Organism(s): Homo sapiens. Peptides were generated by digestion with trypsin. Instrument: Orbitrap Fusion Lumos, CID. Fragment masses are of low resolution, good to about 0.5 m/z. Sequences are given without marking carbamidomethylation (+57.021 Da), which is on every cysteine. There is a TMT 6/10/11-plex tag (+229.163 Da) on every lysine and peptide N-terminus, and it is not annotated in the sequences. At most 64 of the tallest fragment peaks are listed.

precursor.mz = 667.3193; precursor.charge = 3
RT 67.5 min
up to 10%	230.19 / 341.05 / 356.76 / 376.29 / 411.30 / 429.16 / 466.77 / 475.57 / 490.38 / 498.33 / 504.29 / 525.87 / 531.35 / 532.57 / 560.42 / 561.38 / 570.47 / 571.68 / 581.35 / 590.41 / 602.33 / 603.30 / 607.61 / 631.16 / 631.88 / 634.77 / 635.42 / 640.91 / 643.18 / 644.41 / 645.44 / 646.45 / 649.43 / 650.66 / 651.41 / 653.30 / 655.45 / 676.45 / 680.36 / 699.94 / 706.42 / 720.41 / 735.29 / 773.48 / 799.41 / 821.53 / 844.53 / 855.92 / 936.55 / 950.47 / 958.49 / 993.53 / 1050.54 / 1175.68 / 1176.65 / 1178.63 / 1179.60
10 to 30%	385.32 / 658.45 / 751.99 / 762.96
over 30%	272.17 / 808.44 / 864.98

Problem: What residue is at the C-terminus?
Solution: R = arginine.

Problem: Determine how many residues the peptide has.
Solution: Length: 15 residues.

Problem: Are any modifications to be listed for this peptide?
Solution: None to report.

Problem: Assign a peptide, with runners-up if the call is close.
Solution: TQTCTEGGDYCLIPR (secure)

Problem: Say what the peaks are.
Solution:
272.17  y2
385.32  y3
498.33  y4
658.45  y5
936.55  y7
993.53  y8
1050.54  y9
525.87  y9 2+
640.91  y11 2+
560.42  b3
720.41  b4
950.47  b6
504.29  b7 2+
751.99  b11 2+
808.44  b12 2+
864.98  b13 2+

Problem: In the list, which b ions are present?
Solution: b3, b4, b6, b7, b11, b12 and b13.

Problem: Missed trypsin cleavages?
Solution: No missed sites.